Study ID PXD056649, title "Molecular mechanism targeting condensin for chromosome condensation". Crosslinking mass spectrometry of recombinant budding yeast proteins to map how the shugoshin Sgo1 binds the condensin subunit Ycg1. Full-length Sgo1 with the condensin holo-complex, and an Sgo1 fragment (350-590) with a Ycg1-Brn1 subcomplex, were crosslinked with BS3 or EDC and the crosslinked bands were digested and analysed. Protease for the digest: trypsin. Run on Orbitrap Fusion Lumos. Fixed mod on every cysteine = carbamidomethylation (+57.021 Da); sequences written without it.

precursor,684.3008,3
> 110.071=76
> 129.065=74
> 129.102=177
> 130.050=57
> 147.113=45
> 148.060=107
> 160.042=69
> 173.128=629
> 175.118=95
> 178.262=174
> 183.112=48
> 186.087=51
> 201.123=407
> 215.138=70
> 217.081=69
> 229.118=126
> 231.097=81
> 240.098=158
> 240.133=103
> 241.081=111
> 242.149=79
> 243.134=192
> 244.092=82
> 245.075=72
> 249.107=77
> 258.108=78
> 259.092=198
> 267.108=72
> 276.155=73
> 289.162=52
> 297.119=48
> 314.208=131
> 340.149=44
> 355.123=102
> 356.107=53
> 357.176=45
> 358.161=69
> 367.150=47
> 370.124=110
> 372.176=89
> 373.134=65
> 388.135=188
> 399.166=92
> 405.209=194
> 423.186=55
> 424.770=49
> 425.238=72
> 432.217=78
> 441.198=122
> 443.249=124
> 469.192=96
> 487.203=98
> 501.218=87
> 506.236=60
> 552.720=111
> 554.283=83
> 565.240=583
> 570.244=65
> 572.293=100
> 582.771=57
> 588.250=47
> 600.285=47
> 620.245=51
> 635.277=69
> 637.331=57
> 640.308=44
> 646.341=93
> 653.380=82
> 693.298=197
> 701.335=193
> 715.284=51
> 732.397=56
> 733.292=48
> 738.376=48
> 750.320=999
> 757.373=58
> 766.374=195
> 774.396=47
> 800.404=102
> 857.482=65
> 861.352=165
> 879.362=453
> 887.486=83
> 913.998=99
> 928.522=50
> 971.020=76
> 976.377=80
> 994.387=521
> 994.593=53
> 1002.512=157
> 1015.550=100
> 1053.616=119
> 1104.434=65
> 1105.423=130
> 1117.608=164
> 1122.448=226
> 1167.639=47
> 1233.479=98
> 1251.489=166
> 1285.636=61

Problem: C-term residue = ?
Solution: E = glutamate.

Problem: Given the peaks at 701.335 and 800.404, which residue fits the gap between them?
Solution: Gap 99.069: valine (V), residue mass 99.068.

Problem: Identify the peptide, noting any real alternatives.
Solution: SLIEEEVEQDEGQCRTE (secure)

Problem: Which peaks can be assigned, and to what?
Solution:
m/z 130.050: y1-18
m/z 148.060: y1
m/z 173.128: a2
m/z 183.112: b2-18
m/z 186.087: int GQ
m/z 201.123: b2
m/z 215.138: int IE-28
m/z 217.081: int DE-28
m/z 229.118: int EV
m/z 231.097: y2-18
m/z 240.098: int EQ-18
m/z 241.081: int EE-18
m/z 243.134: int IE
m/z 244.092: int QD
m/z 245.075: int DE
m/z 249.107: y2
m/z 258.108: int EQ
m/z 259.092: int EE
m/z 314.208: b3
m/z 340.149: int EEV-18
m/z 355.123: int EQD-18
m/z 357.176: int VEQ
m/z 358.161: int EEV
m/z 367.150: y6-17^2
m/z 370.124: int EEE-18
m/z 372.176: int IEE
m/z 373.134: int EQD
m/z 388.135: int EEE
m/z 405.209: y3
m/z 425.238: b4-18
m/z 443.249: b4
m/z 487.203: int EEEV
m/z 501.218: int IEEE
m/z 552.720: y9-18^2
m/z 554.283: b5-18
m/z 565.240: y4
m/z 572.293: b5
m/z 693.298: y5
m/z 701.335: b6
m/z 733.292: y6-17
m/z 750.320: y6
m/z 800.404: b7
m/z 861.352: y7-18
m/z 879.362: y7
m/z 976.377: y8-18
m/z 994.387: y8
m/z 1104.434: y9-18
m/z 1105.423: y9-17
m/z 1122.448: y9
m/z 1233.479: y10-18
m/z 1251.489: y10